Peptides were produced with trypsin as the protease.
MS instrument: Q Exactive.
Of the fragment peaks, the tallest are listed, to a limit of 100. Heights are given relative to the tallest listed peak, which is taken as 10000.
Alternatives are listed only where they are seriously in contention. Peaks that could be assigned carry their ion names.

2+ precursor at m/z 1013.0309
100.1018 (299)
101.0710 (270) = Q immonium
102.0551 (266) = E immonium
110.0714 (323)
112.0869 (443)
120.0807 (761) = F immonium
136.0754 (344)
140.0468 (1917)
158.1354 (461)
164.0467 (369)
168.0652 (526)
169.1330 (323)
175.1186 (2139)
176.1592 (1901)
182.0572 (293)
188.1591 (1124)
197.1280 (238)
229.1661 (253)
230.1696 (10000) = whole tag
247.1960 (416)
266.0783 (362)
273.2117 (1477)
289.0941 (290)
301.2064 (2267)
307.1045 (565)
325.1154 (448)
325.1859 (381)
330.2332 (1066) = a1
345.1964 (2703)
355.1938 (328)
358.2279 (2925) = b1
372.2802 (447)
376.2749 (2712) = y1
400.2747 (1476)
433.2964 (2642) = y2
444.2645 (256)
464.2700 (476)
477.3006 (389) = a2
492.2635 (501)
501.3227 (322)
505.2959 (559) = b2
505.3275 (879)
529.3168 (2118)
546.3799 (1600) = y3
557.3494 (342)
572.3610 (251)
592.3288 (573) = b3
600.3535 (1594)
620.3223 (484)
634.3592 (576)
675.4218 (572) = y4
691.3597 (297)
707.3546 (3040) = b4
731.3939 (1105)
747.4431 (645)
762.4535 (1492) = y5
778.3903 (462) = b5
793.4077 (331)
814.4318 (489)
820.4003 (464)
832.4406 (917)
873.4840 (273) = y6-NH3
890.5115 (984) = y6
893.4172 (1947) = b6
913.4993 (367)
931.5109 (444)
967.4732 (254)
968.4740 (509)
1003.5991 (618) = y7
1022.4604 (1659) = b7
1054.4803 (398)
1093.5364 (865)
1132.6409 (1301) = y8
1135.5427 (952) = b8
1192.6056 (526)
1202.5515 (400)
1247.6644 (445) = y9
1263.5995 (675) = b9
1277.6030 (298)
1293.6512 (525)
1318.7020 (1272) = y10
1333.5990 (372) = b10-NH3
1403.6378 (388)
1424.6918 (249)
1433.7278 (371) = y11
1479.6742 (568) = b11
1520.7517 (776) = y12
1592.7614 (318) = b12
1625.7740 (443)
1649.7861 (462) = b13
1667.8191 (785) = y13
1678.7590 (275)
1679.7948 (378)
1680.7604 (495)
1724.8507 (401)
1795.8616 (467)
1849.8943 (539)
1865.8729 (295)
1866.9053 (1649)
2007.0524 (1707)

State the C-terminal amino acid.
K, that is, lysine.

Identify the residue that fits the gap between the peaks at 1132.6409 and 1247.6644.
Delta = 115.0235; match: aspartate (D) (residue mass 115.0269).

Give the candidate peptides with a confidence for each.
[+229.1629]-QFSDADEIQSELGK[+229.1629] (very strong)

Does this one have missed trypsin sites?
None present.

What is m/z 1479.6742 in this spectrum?
For m/z 1479.6742, the assignment is b11: the first 11 residues (QFSDADEIQSE), charge 1+.

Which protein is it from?
Coiled-coil domain-containing protein 62 (NEMVEDRAFT_v1g211135, A7SER5), residues 322 to 335.

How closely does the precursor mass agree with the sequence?
The calculated m/z comes out at 1013.0307, for an error of +0.2 ppm.